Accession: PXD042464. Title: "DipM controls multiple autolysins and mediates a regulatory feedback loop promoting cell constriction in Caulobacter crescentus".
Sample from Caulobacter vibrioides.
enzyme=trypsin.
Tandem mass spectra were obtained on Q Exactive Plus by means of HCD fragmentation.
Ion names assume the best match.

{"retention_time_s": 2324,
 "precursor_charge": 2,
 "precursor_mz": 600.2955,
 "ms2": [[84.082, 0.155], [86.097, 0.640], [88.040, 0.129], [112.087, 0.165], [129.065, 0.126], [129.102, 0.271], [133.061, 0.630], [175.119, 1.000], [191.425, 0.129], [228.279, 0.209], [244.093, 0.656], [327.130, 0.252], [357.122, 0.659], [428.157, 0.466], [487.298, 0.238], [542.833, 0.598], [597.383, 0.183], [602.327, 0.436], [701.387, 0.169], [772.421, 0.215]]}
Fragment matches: 175.119 [y1 +R], 487.298 [y5], 602.327 [y6 +D], 701.387 [y7 +V], 772.421 [y8 +A], 357.122 [b3 +(-17.03)-QMN], 428.157 [b4 +A], 129.065 [internal AG], 244.093 [internal DAG], 86.097 [imm. L/I], 88.040 [imm. D], 112.087 [imm. R-NH3]
Putative IDs: {"(-17.03)-QMNAAVDAGLAR": "near certain, 99%"}
Elemental formula: C49H82N16O17S
Theoretical neutral mass: 1198.5765 Da
Precursor mass error: -0.0 ppm
Explained intensity: 67%
Bonds covered: 6 of 11
From protein: Uncharacterized protein (CCNA_03889, A0A0H3ICS0)
Location: 145-156
Protein's organism: Caulobacter vibrioides